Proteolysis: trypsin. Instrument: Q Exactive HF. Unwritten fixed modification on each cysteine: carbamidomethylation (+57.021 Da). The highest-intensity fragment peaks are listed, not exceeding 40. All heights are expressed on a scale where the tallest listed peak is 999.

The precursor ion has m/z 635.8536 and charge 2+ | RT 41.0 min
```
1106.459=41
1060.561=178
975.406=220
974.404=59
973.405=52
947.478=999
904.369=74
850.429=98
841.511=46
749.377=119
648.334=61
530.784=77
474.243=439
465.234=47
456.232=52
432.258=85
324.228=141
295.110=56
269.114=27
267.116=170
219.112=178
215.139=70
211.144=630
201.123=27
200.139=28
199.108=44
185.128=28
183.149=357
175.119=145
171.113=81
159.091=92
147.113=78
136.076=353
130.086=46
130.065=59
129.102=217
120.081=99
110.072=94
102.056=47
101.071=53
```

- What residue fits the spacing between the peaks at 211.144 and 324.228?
  gap=113.084; residue=leucine or isoleucine (L/I); residue mass=113.084

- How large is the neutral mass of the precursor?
  The neutral mass is 1269.693 Da, from (m/z − 1.00728) × 2.

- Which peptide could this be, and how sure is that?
  1. LPLPTTTDVASR [confident]

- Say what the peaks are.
  175.12  y1
432.26  y4
648.33  y6
749.38  y7
850.43  y8
947.48  y9
474.24  y9^2+
1060.56  y10
530.78  y10^2+
211.14  b2
324.23  b3
465.23  y9-H2O^2+
183.15  a2
171.11  int(VA)
199.11  int(PT)

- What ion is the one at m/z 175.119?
  mz=175.119; ion=y1; description=the last residue (R), charge 1+

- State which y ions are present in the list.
  y1, y4, y6, y7, y8, y9 and y10.

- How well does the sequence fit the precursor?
  Error in ppm: -0.2 (calculated m/z 635.8537).

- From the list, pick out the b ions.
  b2 and b3.